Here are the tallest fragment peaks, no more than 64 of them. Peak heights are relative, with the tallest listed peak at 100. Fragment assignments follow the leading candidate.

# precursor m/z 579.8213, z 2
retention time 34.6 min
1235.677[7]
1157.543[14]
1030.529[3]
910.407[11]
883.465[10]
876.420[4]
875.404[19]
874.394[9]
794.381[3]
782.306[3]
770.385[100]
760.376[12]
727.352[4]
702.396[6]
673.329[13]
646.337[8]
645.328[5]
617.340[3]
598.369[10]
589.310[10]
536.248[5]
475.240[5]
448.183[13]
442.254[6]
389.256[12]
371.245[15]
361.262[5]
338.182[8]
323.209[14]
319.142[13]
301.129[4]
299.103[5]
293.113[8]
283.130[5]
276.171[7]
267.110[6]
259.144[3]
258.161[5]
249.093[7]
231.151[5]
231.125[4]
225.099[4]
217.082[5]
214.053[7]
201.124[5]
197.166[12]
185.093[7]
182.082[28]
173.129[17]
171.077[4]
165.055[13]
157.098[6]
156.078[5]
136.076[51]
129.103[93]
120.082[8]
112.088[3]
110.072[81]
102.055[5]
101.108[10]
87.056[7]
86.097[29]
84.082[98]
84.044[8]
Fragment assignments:
* 182.082 = y1 +Y
* 448.183 = y3 +HE
* 673.329 = y5 +PK
* 770.385 = y6 +P
* 883.465 = y7 +L
* 1030.529 = y8 +F
* 276.171 = b2 +KF
* 389.256 = b3 +L
* 293.113 = y2-H2O
* 258.161 = b2-H2O
* 259.144 = b2-NH3
* 371.245 = b3-H2O
* 101.108 = a1
* 361.262 = a3
* 267.110 = internal HE
* 323.209 = internal PPK
* 589.310 = internal PPKHE
* 84.044 = E-H2O immonium
* 84.082 = K-NH3 immonium
* 86.097 = L/I immonium
* 102.055 = E immonium
* 110.072 = H immonium
* 120.082 = F immonium
* 136.076 = Y immonium
Suggested sequence: KFLPPKHEY 99%
Molecular formula: C57H83N13O13 | Precursor mass error: +4.1 ppm | Intensity explained: 59% | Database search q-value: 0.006 | Protein's organism: Homo sapiens | Order not shown by the fragments: P5-K6, H7-E8

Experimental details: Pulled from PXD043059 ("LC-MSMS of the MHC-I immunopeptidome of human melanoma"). The sample originates from Homo sapiens. Experimental condition: extract: MHC class I immunoprecipitated peptides. Was there a digestion step? No, the peptides were measured without protease treatment. Data acquired on orbitrap.